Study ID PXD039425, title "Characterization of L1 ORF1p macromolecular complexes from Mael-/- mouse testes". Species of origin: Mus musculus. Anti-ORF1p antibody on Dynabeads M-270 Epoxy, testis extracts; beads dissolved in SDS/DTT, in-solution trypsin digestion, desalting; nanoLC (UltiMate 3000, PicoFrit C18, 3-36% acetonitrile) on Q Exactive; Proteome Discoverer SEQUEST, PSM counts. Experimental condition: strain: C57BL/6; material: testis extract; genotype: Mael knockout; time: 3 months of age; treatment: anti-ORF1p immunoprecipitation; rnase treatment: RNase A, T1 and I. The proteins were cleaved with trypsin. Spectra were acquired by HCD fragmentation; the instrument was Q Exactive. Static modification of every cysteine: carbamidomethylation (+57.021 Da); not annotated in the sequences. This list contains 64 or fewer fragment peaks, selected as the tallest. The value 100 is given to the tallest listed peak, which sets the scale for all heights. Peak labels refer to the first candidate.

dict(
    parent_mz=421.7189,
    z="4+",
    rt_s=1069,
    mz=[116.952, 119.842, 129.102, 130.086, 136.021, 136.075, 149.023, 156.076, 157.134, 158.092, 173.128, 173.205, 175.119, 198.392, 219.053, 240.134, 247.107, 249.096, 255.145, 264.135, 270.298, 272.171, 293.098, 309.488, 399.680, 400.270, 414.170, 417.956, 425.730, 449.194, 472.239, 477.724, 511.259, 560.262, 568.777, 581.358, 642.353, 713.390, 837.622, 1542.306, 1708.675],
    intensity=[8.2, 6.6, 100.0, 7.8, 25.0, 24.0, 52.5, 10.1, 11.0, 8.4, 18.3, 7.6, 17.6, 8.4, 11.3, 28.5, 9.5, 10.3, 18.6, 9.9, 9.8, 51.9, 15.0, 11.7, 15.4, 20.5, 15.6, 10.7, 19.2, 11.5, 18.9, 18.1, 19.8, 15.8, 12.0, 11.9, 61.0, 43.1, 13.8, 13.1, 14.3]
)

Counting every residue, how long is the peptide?
Residue count: 14.

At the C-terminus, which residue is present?
Arginine (R).

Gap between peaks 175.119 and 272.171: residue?
The two peaks differ by 97.052; this matches proline (P), residue mass 97.053.

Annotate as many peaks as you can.
136.08 -> Imm-Y, 158.09 -> y1-NH3, 175.12 -> y1, 240.13 -> b2-NH3, 255.15 -> y2-NH3, 272.17 -> y2, 425.73 -> y7²⁺, 477.72 -> b8-NH3²⁺, 511.26 -> y9²⁺, 560.26 -> y10-NH3²⁺, 568.78 -> y10²⁺, 642.35 -> y5, 713.39 -> y6

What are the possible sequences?
KQYKDGNHALEQPR, 0.99